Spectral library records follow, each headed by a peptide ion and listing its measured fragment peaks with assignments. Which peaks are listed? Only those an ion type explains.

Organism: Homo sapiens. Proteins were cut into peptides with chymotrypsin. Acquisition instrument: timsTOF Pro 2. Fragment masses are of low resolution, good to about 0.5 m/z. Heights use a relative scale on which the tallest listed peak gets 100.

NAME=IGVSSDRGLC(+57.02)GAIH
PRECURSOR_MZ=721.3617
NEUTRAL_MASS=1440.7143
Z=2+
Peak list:
  269.2|56 [y2]
  397.2|40 [y4]
  557.3|36 [y5]
  586.8|24 [y11^2+]
  636.3|22 [y12^2+]
  643.9|56 [b13^2+]
  664.8|20 [y13^2+]
  712.4|100 [precursor-H2O^2+]
  715.4|31 [b7]
  857.5|23 [a9]
  1145.6|28 [a12]
  1173.5|55 [b12]
  1271.6|32 [y12]
  1286.6|81 [b13]
  1287.6|69 [b13 iso1]
$$$$
Chance of being right: 99%

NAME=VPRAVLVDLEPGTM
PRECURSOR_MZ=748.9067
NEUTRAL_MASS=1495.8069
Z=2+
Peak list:
  251.1|4 [y2]
  387.2|25 [y4-H2O]
  405.2|100 [y4]
  534.2|5 [y5]
  546.9|9 [b10^2+]
  636.4|3 [b6]
  735.5|15 [b7]
  736.5|4 [b7 iso1]
  739.9|8 [precursor-H2O^2+]
  762.3|4 [y7]
  763.3|2 [y7 iso1]
  850.5|18 [b8]
  851.5|6 [b8 iso1]
  963.6|7 [b9]
  964.6|4 [b9 iso1]
  1064.6|2 [a10]
  1092.6|70 [b10]
  1093.6|53 [b10 iso1]
$$$$
Chance of being right: 99%

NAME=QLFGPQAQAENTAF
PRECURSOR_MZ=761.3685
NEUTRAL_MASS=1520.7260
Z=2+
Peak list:
  214.2|8 [a2]
  242.2|18 [b2]
  371.2|7 [b3-H2O]
  389.2|19 [b3]
  446.3|7 [b4]
  581.3|8 [y5]
  634.3|100 [y6-H2O]
  643.3|69 [a6]
  652.3|12 [y6]
  671.4|19 [b6]
  672.4|9 [b6 iso1]
  725.4|8 [b7-NH3]
  742.4|29 [b7]
  743.4|15 [b7 iso1]
  853.4|12 [b8-NH3]
  870.4|30 [b8]
  923.5|9 [b9-H2O]
  941.5|18 [b9]
  942.5|14 [b9 iso1]
  1053.5|8 [b10-NH3]
  1070.5|8 [b10]
$$$$
Chance of being right: 99%

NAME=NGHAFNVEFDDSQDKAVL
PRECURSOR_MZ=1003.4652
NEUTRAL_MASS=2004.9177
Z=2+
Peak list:
  309.2|60 [b3]
  380.2|74 [b4]
  510.2|70 [b5-NH3]
  641.3|36 [b6]
  740.4|59 [b7]
  760.3|92 [y7]
  869.4|60 [b8]
  888.4|43 [b16^2+]
  917.9|33 [y16^2+]
  937.9|100 [b17^2+]
  994.5|72 [precursor-H2O^2+]
  998.5|34 [b9-H2O]
  1697.7|31 [y15]
$$$$
Chance of being right: 99%

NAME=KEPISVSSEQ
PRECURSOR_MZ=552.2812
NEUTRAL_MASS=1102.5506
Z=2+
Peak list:
  240.1|15 [b2-H2O]
  258.1|12 [b2]
  468.3|38 [b4]
  537.3|22 [b5-H2O]
  543.3|21 [precursor-H2O^2+]
  555.3|33 [b5]
  636.3|35 [y6]
  654.4|74 [b6]
  655.4|22 [b6 iso1]
  732.3|15 [y7-NH3]
  741.4|45 [b7]
  742.4|27 [b7 iso1]
  810.4|35 [b8-H2O]
  828.4|35 [b8]
  957.5|100 [b9]
  958.5|37 [b9 iso1]
$$$$
Chance of being right: 99%

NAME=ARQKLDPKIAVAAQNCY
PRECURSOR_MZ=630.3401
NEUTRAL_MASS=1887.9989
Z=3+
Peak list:
  399.2|10 [y3]
  469.3|9 [b8^2+]
  525.9|10 [b9^2+]
  527.2|10 [y4]
  536.0|37 [b15^3+]
  561.4|22 [b10^2+]
  570.3|34 [b16^3+]
  597.4|18 [b5]
  610.9|40 [b11^2+]
  624.7|53 [precursor-H2O^3+]
  646.4|27 [b12^2+]
  681.9|63 [b13^2+]
  712.4|100 [b6]
  713.4|22 [b6 iso1]
  746.0|85 [b14^2+]
  803.0|37 [b15^2+]
  854.5|42 [b16^2+]
$$$$
Chance of being right: 99%